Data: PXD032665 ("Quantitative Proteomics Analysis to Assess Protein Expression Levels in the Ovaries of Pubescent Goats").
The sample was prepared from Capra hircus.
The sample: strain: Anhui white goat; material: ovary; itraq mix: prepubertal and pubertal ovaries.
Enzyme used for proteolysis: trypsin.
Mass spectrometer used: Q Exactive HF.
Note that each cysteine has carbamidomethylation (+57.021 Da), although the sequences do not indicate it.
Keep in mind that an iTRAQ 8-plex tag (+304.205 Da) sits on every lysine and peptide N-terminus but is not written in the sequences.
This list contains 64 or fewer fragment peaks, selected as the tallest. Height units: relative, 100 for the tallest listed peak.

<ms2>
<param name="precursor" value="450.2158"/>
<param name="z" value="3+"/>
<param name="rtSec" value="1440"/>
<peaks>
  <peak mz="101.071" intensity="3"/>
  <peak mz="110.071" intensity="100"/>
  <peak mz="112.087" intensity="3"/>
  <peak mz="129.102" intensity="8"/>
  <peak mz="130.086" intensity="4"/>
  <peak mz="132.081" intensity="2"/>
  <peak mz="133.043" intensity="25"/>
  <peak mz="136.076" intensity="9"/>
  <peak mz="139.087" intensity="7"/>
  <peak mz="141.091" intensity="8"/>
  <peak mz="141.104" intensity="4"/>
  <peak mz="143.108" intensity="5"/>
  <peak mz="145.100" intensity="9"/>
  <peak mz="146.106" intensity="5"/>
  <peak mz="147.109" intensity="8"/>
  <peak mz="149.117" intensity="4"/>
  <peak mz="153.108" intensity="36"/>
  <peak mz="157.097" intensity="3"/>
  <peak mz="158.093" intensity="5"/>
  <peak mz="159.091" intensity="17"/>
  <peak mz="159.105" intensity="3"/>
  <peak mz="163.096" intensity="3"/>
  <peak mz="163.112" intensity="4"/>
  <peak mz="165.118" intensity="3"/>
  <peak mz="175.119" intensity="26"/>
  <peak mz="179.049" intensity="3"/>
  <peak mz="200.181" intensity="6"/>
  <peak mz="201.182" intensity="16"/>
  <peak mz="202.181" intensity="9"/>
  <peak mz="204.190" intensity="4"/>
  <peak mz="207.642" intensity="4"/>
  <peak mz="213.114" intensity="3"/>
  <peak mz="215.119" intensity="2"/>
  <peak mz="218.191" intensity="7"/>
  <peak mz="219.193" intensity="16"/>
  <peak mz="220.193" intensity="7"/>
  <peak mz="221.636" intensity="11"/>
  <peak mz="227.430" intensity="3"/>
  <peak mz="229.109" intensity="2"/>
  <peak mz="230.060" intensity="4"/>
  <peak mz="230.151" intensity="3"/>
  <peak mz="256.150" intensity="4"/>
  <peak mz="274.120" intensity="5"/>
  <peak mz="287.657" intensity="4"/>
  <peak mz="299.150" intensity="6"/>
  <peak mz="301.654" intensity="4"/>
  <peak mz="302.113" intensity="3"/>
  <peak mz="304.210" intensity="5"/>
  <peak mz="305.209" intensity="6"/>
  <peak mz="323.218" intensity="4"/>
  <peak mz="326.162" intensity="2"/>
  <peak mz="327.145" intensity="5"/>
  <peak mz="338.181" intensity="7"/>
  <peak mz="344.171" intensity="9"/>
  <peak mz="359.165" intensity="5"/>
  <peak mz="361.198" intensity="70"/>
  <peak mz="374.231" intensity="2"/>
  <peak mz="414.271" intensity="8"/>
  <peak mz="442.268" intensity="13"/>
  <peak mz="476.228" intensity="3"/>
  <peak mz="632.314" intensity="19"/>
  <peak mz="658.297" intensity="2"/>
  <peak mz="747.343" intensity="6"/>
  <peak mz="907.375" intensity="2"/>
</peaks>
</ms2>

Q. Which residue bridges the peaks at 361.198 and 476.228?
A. The separation is 115.030, consistent with aspartate (D) at residue mass 115.027.

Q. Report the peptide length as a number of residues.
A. A total of 8 residues.

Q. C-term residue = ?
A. Arginine, symbol R.

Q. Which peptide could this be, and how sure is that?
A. HCN[+0.9840]GVDWR
Match confidence: high
Other candidates: none

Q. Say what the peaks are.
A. 175.119: y1 | 361.198: y2 | 476.228: y3 | 632.314: y5 | 747.343: y6 | 907.375: y7 | 442.268: b1 | 221.636: b1 2+ | 301.654: b2 2+ | 359.165: b3 2+ | 158.093: y1-NH3 | 344.171: y2-NH3 | 414.271: a1 | 129.102: int(GV-CO) | 157.097: int(GV) | 274.120: int(DW-CO) | 302.113: int(DW) | 110.071: immonium H | 112.087: immonium R-NH3 | 133.043: immonium C(cam) | 159.091: immonium W

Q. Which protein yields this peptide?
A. Eukaryotic translation initiation factor 3 subunit D (EIF3D, A0A452EBA0), residues 403 to 410.

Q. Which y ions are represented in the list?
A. y1, y2, y3, y5, y6 and y7.

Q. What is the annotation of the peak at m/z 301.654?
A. m/z: 301.654 | Ion: b2 2+ | Description: the first 2 residues (HC), charge 2+